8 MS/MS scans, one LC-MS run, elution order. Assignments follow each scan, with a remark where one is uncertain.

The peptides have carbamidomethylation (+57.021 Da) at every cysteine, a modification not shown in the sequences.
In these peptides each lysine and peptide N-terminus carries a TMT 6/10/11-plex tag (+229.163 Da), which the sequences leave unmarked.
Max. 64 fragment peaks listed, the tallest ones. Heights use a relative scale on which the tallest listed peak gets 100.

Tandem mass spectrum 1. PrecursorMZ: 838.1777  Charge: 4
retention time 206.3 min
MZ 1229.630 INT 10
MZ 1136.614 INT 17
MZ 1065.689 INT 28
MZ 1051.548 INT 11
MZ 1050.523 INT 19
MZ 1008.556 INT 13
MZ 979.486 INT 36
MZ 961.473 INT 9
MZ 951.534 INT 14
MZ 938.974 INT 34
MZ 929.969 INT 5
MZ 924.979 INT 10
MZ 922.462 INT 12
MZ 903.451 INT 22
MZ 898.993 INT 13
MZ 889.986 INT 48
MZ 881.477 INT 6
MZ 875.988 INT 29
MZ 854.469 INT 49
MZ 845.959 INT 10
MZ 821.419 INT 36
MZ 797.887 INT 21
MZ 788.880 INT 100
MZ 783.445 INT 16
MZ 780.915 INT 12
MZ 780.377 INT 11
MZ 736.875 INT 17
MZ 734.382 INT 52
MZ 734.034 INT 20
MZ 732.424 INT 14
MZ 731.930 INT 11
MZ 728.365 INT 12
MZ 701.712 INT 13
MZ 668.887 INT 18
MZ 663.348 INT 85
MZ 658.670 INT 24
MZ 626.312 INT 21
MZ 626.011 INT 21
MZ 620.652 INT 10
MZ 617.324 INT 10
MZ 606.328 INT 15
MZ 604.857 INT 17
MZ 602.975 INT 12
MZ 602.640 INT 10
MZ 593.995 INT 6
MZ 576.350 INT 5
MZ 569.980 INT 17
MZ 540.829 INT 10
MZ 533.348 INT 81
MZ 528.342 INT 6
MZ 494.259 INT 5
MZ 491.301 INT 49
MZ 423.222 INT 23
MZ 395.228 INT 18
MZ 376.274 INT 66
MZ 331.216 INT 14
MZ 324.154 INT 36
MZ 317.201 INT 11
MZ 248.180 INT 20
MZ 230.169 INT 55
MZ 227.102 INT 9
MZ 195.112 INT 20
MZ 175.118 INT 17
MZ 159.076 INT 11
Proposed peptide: AARPKT(ph)PQGDMNAPPEVAGTSAGDDK isolated at M+1, probability 99%
Modifications: phosphorylation on T6; Calculated mass: 3347.6790 Da; Share of listed intensity explained: 65%; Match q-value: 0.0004; From protein: non-specific serine/threonine protein kinase (CHLRE_05g232750v5, Q6UPR2)
Peak labels: 159.076 internal-GT | 195.112 internal-PP | 227.102 internal-PE | 230.169 tag ion | 324.154 internal-PPE | 376.274 y(1) | 423.222 internal-PPEV | 491.301 y(2) | 494.259 internal-PPEVA | 528.342 b(3) | 533.348 b(6)-H3PO4++ | 602.640 b(12)+++ | 602.975 b(12)+++ isotope | 606.328 y(3) | 658.670 b(14)+++ | 663.348 y(4) | 728.365 y(13)-NH3++ | 731.930 b(10)-H3PO4++ | 734.034 b(16)+++ | 734.382 y(5) | 736.875 y(13)++ | 780.915 b(10)++ | 821.419 y(6) | 854.469 b(12)-H3PO4++ | 889.986 b(13)-H3PO4++ | 903.451 b(12)++ | 922.462 y(7) | 929.969 b(13)-H2O++ | 938.974 b(13)++ | 961.473 y(8)-H2O | 979.486 y(8) | 1050.523 y(9) | 1065.689 b(6)-H3PO4 | 1136.614 b(18)-H3PO4++

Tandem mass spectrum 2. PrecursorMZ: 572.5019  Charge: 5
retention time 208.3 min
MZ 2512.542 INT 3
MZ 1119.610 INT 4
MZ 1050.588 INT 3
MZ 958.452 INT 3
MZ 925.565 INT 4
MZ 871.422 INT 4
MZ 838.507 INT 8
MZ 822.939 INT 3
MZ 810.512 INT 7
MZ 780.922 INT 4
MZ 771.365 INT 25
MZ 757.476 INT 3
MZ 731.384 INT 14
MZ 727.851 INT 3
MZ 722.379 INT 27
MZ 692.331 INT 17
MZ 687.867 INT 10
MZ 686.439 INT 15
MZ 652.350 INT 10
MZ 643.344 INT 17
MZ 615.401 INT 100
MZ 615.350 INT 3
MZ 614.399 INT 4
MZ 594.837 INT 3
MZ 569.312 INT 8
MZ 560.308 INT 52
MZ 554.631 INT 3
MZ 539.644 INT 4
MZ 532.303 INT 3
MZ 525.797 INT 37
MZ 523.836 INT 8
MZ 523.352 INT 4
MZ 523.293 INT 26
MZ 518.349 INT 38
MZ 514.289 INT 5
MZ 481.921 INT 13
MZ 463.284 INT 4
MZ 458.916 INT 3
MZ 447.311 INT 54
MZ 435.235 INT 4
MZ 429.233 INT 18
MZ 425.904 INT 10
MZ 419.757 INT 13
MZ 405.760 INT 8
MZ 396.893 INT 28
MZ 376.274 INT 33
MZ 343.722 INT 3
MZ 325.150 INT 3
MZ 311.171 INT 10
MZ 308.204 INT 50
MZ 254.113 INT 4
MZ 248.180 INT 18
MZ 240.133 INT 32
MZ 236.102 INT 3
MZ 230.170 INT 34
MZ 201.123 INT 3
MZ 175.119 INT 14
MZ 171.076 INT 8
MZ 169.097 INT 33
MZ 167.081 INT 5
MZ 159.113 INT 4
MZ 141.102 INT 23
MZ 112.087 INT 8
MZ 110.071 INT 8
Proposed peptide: RVPANAPDS(ph)PSASVTSSPAAAPAAK, probability 90%; else RVPANAPDSPS(ph)ASVTSSPAAAPAAK, probability 10%
Modifications: phosphorylation on S9; Calculated mass: 2857.4741 Da; Share of listed intensity explained: 71%; From protein: SAM domain-containing protein (CHLRE_01g004550v5, A0A2K3E531)
Peak labels, assuming the first: 112.087 Imm-R-NH3 | 141.102 internal-PA-CO | 169.097 internal-PA | 201.123 internal-VT | 230.170 tag ion | 240.133 internal-PAA | 308.204 y(4)++ | 311.171 internal-PAAA | 343.722 y(5)++ | 376.274 y(1) | 419.757 b(6)++ | 447.311 y(2) | 463.284 y(8)++ | 518.349 y(3) | 525.797 b(8)++ | 560.308 b(9)-H3PO4++ | 615.401 y(4) | 652.350 b(11)-H3PO4++ | 686.439 y(5) | 687.867 b(12)-H3PO4++ | 692.331 b(11)-H2O++ | 727.851 b(12)-H2O++ | 731.384 b(13)-H3PO4++ | 757.476 y(6) | 771.365 b(13)-H2O++ | 780.922 b(14)-H3PO4++ | 810.512 a(6) | 838.507 b(6) | 871.422 b(15)-H2O++ | 925.565 y(8) | 958.452 b(17)-H2O++ | 1050.588 b(8) | 1119.610 b(9)-H3PO4

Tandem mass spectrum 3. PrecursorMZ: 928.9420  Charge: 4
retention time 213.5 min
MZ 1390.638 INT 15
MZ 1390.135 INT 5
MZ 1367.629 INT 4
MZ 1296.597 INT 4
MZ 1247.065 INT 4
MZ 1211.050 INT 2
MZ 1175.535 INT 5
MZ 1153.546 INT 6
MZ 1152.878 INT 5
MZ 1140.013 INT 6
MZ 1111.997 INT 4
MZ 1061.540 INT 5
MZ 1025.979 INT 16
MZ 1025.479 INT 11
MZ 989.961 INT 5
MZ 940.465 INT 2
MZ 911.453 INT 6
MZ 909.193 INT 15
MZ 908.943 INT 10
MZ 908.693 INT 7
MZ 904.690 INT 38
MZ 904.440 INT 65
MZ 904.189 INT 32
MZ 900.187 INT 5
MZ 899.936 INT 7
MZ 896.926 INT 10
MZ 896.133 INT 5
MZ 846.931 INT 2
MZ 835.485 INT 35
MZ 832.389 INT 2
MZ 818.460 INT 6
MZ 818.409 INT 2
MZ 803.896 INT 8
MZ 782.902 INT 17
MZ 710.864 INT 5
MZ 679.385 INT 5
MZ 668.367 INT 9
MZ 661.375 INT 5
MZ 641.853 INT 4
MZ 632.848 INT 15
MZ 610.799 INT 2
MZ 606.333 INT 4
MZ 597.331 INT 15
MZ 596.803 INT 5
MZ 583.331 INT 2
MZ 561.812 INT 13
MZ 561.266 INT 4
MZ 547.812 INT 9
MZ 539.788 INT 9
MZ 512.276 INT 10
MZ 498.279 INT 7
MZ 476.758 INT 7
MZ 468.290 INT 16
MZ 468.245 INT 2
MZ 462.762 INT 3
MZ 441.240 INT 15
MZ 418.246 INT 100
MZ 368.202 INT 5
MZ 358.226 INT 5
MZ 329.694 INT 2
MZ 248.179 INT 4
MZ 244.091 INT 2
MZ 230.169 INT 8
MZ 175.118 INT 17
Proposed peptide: QGSRPGS(ph)AAVAAAGGDAGEGEGEAAAEGADPNRPPVR isolated at M+1, probability 85%; else QGS(ph)RPGSAAVAAAGGDAGEGEGEAAAEGADPNRPPVR isolated at M+1, probability 10%
Modifications: phosphorylation on S7; Calculated mass: 3710.7237 Da; Share of listed intensity explained: 81%; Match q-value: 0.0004; From protein: WW domain-containing protein (CHLRE_06g278234v5, A0A2K3DP80)
Peak labels, assuming the first: 175.118 y(1) | 230.169 tag ion | 244.091 internal-GDA | 329.694 b(4)++ | 358.226 b(1) | 368.202 internal-PNR | 418.246 y(7)++ | 441.240 b(7)-H3PO4++ | 468.290 y(4) | 476.758 b(8)-H3PO4++ | 512.276 b(9)-H3PO4++ | 539.788 y(10)++ | 561.266 b(9)++ | 561.812 b(10)-H3PO4++ | 597.331 b(11)-H3PO4++ | 610.799 b(10)++ | 632.848 b(12)-H3PO4++ | 661.375 internal-PNRPPV | 668.367 b(13)-H3PO4++ | 710.864 y(14)++ | 782.902 b(16)-H3PO4++ | 803.896 y(16)++ | 818.460 y(7)-NH3 | 835.485 y(7) | 846.931 b(18)-H3PO4++ | 896.926 y(18)++ | 904.189 prec-H3PO4++++ | 904.440 prec-H3PO4++++ isotope | 904.690 prec-H3PO4++++ 2nd isotope | 911.453 b(19)-H3PO4++ | 989.961 y(20)++ | 1025.479 y(21)++ | 1025.979 y(21)++ isotope | 1061.540 y(10)-NH3 | 1140.013 y(24)++ | 1175.535 y(25)++ | 1211.050 y(26)++ | 1390.135 b(30)-H3PO4++ | 1390.638 b(30)-H3PO4++ isotope

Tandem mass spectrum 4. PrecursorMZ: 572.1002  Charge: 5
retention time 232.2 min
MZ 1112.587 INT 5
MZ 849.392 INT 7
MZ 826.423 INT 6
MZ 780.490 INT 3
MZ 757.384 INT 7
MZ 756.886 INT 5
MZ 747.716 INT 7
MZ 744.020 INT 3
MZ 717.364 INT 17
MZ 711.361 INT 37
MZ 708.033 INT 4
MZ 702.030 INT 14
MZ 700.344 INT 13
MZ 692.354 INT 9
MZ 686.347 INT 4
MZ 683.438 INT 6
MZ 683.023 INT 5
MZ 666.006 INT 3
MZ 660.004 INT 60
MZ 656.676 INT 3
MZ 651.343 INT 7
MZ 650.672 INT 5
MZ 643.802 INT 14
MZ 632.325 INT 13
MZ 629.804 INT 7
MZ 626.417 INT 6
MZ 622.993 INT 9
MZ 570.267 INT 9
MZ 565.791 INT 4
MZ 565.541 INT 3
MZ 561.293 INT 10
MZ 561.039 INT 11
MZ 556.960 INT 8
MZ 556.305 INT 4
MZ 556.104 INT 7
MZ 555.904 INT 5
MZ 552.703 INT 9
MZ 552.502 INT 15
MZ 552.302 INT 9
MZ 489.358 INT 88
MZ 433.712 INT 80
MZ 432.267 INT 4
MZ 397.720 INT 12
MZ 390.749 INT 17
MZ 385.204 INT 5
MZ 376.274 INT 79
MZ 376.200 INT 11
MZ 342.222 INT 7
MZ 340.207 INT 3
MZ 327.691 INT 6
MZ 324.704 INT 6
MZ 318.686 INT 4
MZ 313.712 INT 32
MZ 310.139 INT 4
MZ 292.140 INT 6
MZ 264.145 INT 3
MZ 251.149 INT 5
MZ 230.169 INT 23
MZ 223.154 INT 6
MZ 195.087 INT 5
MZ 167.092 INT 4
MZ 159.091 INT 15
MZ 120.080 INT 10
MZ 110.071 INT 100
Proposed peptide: SYRDDWSFLIRPET(ph)PGHLK isolated at M+1, probability 99%
Modifications: phosphorylation on T14; Calculated mass: 2854.4573 Da; Share of listed intensity explained: 69%; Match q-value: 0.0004; From protein: Uncharacterized protein (CHLRE_12g509100v5, A8IKF1)
Peak labels: 110.071 Imm-H | 120.080 Imm-F | 159.091 Imm-W | 167.092 internal-GH-CO | 195.087 internal-GH | 223.154 internal-HL-CO | 230.169 tag ion | 251.149 internal-HL | 292.140 internal-PGH | 313.712 y(3)++ | 318.686 b(3)++ | 342.222 y(4)++ | 376.200 b(4)++ | 376.274 y(1) | 390.749 y(5)++ | 432.267 y(6)-H3PO4++ | 433.712 b(5)++ | 489.358 y(2) | 552.302 prec-H3PO4^5 | 552.502 prec-H3PO4^5 isotope | 552.703 prec-H3PO4^5 2nd isotope | 556.960 b(11)+++ | 570.267 b(7)++ | 626.417 y(3) | 632.325 b(13)+++ | 643.802 b(8)++ | 683.438 y(4) | 700.344 b(9)++ | 744.020 b(16)+++ | 756.886 b(10)++ | 757.384 b(10)++ isotope | 780.490 y(5) | 826.423 b(11)-NH3++ | 849.392 b(5)-NH3

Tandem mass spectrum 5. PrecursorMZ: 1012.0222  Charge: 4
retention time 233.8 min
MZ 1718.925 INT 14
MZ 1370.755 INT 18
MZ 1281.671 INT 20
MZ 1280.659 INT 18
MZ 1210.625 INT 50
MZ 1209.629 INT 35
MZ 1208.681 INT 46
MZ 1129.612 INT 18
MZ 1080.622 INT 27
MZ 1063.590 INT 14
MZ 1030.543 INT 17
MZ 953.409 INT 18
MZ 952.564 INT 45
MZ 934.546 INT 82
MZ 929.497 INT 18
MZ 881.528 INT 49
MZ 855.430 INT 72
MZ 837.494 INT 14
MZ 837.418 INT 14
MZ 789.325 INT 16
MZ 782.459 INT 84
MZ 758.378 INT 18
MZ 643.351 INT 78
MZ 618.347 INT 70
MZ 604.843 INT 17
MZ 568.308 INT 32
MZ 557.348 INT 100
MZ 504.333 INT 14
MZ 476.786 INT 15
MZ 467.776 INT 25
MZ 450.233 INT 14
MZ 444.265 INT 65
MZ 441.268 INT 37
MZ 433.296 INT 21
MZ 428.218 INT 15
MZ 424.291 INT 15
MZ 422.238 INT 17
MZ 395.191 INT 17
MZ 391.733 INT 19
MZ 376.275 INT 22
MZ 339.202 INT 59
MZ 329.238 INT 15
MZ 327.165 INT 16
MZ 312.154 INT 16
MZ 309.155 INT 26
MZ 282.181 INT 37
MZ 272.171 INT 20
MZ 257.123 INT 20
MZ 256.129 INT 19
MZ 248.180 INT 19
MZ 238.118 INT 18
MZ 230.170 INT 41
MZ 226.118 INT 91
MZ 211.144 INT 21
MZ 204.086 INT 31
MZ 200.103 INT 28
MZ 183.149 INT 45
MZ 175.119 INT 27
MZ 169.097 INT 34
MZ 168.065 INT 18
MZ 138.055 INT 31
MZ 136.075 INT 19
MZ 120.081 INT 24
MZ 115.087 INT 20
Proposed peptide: SMGLPVDTVLQPQT(ph)VTAAAASSQGAAAFEPPAAGAVVPR isolated at M+2, probability 25%; else SMGLPVDTVLQPQTVTAAAAS(ph)SQGAAAFEPPAAGAVVPR isolated at M+2, probability 20%; else SMGLPVDTVLQPQTVTAAAASS(ph)QGAAAFEPPAAGAVVPR isolated at M+2, probability 20%; else SMGLPVDTVLQPQTVT(ph)AAAASSQGAAAFEPPAAGAVVPR isolated at M+2, probability 20%
From protein: Uncharacterized protein (CHLRE_01g012800v5, A8HPD5)
Peak labels, assuming the first: 120.081 Imm-F | 175.119 y(1) | 230.170 tag ion | 272.171 y(2) | 467.776 y(10)++ | 618.347 b(4) | 837.494 y(9) | 929.497 b(7) | 934.546 y(10) | 1030.543 b(8) | 1063.590 y(11) | 1129.612 b(9) | 1370.755 b(11)

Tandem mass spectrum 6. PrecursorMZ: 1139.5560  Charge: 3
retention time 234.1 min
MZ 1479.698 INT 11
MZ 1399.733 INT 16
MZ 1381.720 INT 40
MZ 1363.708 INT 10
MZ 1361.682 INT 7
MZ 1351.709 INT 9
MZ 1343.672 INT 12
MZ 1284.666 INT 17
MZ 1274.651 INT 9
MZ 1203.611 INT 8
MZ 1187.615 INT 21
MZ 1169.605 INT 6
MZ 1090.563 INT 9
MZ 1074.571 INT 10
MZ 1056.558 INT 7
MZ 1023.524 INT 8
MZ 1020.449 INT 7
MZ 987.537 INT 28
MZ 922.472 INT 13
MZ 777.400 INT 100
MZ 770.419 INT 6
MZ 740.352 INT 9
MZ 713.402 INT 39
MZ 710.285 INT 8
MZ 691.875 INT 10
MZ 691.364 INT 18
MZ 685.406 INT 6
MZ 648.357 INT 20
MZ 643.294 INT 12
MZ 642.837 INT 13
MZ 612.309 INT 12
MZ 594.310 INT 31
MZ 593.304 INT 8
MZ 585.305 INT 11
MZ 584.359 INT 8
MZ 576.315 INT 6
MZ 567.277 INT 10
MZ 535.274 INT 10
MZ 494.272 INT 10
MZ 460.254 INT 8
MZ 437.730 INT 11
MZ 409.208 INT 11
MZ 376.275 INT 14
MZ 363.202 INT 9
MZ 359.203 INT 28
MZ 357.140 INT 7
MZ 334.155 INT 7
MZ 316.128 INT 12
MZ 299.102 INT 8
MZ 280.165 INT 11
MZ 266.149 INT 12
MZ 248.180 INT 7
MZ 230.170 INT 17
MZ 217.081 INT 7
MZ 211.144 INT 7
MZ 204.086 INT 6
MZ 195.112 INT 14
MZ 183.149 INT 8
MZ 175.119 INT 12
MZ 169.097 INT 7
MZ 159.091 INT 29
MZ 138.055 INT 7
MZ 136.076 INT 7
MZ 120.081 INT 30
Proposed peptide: SM(ox)ALEPLSEASFWELPPPPAPAAAPSS(ph)PSR isolated at M+1, probability 90%; else SM(ox)ALEPLSEASFWELPPPPAPAAAPS(ph)SPSR isolated at M+1, probability 10%
Modifications: oxidation on M2 and phosphorylation on S27; Calculated mass: 3414.6410 Da; Share of listed intensity explained: 77%; From protein: AAA+ ATPase domain-containing protein (CHLRE_02g107350v5, A0A2K3E2Q0)
Peak labels, assuming the first: 120.081 Imm-F | 159.091 Imm-W | 169.097 internal-PA | 175.119 y(1) | 183.149 internal-PL-CO | 195.112 internal-PP | 211.144 internal-PL | 217.081 internal-SE | 230.170 tag ion | 266.149 internal-PPA | 316.128 internal-WE | 334.155 internal-FW | 359.203 y(3) | 363.202 internal-PPPA | 460.254 internal-PPPPA | 535.274 b(3) | 584.359 b(4)-CH4SO | 594.310 y(13)-H3PO4++ | 612.309 y(6)-H3PO4 | 642.837 y(14)-H3PO4++ | 643.294 y(13)++ | 648.357 b(4) | 691.364 y(15)-H3PO4++ | 710.285 y(6) | 713.402 b(5)-CH4SO | 740.352 y(15)++ | 777.400 b(5) | 922.472 y(10)-H3PO4 | 987.537 b(7) | 1020.449 y(10) | 1056.558 b(8)-H2O | 1074.571 b(8) | 1090.563 y(12)-H3PO4 | 1187.615 y(13)-H3PO4 | 1203.611 b(9) | 1274.651 b(10) | 1284.666 y(14)-H3PO4 | 1343.672 b(11)-H2O | 1361.682 b(11) | 1381.720 y(15)-H3PO4 | 1479.698 y(15)

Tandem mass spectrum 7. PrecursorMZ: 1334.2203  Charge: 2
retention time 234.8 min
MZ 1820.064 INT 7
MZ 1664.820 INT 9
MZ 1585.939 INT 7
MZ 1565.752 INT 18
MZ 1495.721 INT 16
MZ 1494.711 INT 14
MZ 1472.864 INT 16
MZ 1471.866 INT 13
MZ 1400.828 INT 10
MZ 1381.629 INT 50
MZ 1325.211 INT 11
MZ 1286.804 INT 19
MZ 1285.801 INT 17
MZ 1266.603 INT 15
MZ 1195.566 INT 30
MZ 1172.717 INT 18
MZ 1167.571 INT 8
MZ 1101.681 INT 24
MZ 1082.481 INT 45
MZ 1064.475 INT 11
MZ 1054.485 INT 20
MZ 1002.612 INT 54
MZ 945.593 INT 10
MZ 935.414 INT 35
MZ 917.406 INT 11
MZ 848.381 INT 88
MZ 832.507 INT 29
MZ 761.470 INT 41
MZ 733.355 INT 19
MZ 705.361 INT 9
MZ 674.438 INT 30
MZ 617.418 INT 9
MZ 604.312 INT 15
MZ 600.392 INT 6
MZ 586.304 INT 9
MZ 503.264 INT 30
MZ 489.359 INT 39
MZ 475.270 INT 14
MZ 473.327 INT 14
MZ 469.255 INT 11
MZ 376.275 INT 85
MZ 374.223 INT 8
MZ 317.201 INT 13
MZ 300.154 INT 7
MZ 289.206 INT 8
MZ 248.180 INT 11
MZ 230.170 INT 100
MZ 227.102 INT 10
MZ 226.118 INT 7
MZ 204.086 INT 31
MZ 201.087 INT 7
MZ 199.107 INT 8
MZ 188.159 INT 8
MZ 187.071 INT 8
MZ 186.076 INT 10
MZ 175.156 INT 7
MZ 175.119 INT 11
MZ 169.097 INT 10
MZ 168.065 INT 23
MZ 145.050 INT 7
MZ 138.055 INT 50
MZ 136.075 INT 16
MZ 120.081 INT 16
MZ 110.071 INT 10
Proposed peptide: SGETEDSFIADLAVGLASGQIK isolated at M+1, probability 99%
Modifications: only the fixed ones; Calculated mass: 2665.4216 Da; Share of listed intensity explained: 80%; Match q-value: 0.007
Peak labels: 120.081 Imm-F | 187.071 internal-GE | 230.170 tag ion | 289.206 a(1) | 300.154 internal-IAD | 317.201 b(1) | 374.223 b(2) | 376.275 y(1) | 475.270 a(3) | 489.359 y(2) | 503.264 b(3) | 586.304 b(4)-H2O | 600.392 y(3)-NH3 | 604.312 b(4) | 617.418 y(3) | 674.438 y(4) | 705.361 a(5) | 733.355 b(5) | 761.470 y(5) | 832.507 y(6) | 848.381 b(6) | 917.406 b(7)-H2O | 935.414 b(7) | 945.593 y(7) | 1002.612 y(8) | 1054.485 a(8) | 1064.475 b(8)-H2O | 1082.481 b(8) | 1101.681 y(9) | 1167.571 a(9) | 1172.717 y(10) | 1195.566 b(9) | 1266.603 b(10) | 1285.801 y(11) | 1286.804 y(11) isotope | 1325.211 prec-NH3++ | 1381.629 b(11) | 1400.828 y(12) | 1471.866 y(13) | 1472.864 y(13) isotope | 1494.711 b(12) | 1495.721 b(12) isotope | 1565.752 b(13) | 1664.820 b(14)

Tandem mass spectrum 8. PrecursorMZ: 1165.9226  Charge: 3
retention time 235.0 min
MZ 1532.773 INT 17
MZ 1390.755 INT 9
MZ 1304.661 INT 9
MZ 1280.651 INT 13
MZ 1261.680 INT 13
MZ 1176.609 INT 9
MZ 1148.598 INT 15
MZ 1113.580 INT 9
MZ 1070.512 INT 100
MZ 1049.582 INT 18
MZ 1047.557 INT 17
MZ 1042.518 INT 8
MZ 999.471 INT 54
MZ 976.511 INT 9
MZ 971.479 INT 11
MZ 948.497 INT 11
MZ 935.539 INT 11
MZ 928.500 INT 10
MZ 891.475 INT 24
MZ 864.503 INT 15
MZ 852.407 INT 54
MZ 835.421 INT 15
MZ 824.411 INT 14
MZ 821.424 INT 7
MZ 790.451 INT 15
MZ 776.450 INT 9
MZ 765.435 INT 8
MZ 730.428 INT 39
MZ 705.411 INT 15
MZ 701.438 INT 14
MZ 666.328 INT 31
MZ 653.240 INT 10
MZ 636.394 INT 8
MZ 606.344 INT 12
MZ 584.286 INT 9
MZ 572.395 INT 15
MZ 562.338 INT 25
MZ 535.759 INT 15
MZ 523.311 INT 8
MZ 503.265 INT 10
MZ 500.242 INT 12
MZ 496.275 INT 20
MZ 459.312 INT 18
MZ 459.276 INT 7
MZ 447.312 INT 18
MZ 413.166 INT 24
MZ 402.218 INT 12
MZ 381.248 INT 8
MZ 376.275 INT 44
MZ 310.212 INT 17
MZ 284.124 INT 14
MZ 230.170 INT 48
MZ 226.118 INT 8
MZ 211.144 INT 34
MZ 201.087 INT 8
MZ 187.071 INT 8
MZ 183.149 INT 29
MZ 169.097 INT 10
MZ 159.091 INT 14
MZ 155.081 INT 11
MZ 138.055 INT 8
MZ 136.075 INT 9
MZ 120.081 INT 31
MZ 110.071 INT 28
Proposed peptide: AASFVADGVEGAIDHVQS(ph)GIITAADEVGEK isolated at M+1, probability 98%
Modifications: phosphorylation on S18; Calculated mass: 3493.7384 Da; Share of listed intensity explained: 32%; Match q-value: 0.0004; From protein: Uncharacterized protein (CHLRE_14g632350v5, A0A2K3CYS9)
Peak labels: 110.071 Imm-H | 120.081 Imm-F | 230.170 tag ion | 376.275 y(1) | 459.276 b(3) | 562.338 y(3) | 606.344 b(4) | 705.411 b(5) | 776.450 b(6) | 790.451 y(5) | 835.421 b(15)++ | 891.475 b(7) | 948.497 b(8) | 976.511 y(7) | 1047.557 b(9) | 1148.598 y(9) | 1176.609 b(10) | 1261.680 y(10) | 1304.661 b(12) | 1532.773 b(14)

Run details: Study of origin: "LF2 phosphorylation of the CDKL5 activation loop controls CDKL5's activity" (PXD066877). The sample material stems from Chlamydomonas reinhardtii. The sample: method: TMT 6-plex, Q Exactive Plus. Proteins were digested with trypsin. Fragmentation mode: HCD.